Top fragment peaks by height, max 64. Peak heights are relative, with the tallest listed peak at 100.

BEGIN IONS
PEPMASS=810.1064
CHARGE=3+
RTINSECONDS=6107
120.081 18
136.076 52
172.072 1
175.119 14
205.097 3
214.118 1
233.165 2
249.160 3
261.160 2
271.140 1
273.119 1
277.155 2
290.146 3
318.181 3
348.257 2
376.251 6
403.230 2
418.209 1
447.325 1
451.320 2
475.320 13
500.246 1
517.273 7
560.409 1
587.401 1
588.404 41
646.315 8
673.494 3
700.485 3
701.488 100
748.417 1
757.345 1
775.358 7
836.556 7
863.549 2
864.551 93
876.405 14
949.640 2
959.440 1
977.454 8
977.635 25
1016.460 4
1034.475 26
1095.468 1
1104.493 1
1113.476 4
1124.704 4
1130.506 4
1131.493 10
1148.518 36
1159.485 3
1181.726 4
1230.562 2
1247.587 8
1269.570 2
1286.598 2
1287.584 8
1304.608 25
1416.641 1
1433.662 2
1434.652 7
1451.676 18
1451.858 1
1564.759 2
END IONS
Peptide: (tmtpro)-AVLLYIFGVNGTTEENLDR (confidence 99%)
Chemical formula: C103[13C]7H175N25[15N]2O34; Theoretical neutral mass: 2427.2970 Da; Intensity explained: 97%; Bond coverage: 18 of 18; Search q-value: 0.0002; Neutral mass: 2427.297 Da
Peak assignments: 120.081 Imm-F, 136.076 Imm-Y, 172.072 int. NG, 175.119 y1, 205.097 int. FG, 214.118 int. VN, 233.165 int. IF-CO, 249.160 int. LY-CO, 261.160 int. IF, 271.140 int. GVN, 273.119 y2-NH3, 277.155 int. LY, 290.146 y2, 318.181 int. IFG, 348.257 a1, 376.251 b1, 403.230 y3, 418.209 int. FGVN, 447.325 a2, 475.320 b2, 500.246 y4-NH3, 517.273 y4, 560.409 a3, 588.404 b3, 646.315 y5, 673.494 a4, 701.488 b4, 757.345 y6-H2O, 775.358 y6, 836.556 a5, 864.551 b5, 876.405 y7, 949.640 a6, 959.440 y8-H2O, 977.454 y8, 977.635 b6, 1016.460 y9-H2O, 1034.475 y9, 1124.704 b7, 1130.506 y10-H2O, 1131.493 y10-NH3, 1148.518 y10, 1181.726 b8, 1230.562 y11-NH3, 1247.587 y11, 1286.598 y12-H2O, 1287.584 y12-NH3, 1304.608 y12, 1433.662 y13-H2O, 1434.652 y13-NH3, 1451.676 y13, 1451.858 b11, 1564.759 y14

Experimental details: Source species: Rattus norvegicus. Sample details: material: hippocampus; time: young adult (8 weeks old at start); tmt mix: ethanol gavage and water gavage rats; fraction: 24. The protease used was trypsin. The spectra were recorded on Q Exactive HF.